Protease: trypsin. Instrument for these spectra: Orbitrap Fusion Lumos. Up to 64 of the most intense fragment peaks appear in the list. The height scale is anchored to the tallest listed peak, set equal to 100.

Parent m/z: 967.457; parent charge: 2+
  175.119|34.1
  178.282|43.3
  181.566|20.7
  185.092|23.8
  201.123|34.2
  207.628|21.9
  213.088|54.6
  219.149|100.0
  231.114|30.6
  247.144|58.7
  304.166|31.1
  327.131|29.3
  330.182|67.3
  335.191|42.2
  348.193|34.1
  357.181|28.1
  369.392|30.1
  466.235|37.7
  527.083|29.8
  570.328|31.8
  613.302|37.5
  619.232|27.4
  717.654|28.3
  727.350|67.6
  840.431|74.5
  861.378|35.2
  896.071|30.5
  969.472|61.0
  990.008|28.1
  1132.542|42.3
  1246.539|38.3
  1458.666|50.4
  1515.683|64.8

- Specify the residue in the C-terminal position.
  Lysine (K).

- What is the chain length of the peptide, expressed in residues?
  17 residues.

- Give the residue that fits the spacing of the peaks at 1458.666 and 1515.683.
  Observed 57.017, residue mass 57.021, matched to glycine (G).

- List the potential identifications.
  VFTAGPDNYELNFMTSK, probability 0.99

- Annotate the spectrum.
  internal PD-CO = 185.09, internal PD = 213.09, a2 = 219.15, b2 = 247.14, internal PDN = 327.13, b3-H2O = 330.18, y3 = 335.19, b3 = 348.19, internal ELN = 357.18, y4 = 466.24, y5 = 613.30, y6 = 727.35, y7 = 840.43, y8 = 969.47, y9 = 1132.54, y12 = 1458.67, y13 = 1515.68

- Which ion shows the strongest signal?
  Assignment for m/z 219.149: a2, i.e. the first 2 residues (VF), charge 1+, minus CO.

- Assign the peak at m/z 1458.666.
  m/z 1458.666: y12, the last 12 residues (PDNYELNFMTSK), charge 1+.

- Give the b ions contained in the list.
  b2 and b3.

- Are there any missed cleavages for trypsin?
  Missed cleavages: none.